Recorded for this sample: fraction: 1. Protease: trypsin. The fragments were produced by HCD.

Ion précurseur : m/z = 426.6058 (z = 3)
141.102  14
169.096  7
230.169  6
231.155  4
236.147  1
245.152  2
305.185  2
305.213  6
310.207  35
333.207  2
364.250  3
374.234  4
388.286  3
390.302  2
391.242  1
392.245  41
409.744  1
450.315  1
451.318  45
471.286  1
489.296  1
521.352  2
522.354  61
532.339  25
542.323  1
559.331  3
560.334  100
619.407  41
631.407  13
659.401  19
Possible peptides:
1) [+304.2071]-SPAVPAK[+304.2071], 99%
PTMs: a TMTpro tag on the N-terminus and a TMTpro tag on K7
Molecular formula: C46[13C]14H102N10[15N]4O15
Precursor error: -3.5 ppm
Bonds covered: 6 of 6
Precursor neutral mass: 1276.796 Da
Order not fixed by the main ion series: none
Interpreted peaks:
141.10: int PA-28
169.10: int PA
305.21: whole tag
310.21: y3^2
364.25: a1
392.25: b1
451.32: y1
471.29: b2-18
489.30: b2
522.35: y2
532.34: a3
542.32: b3-18
560.33: b3
619.41: y3
631.41: a4
659.40: b4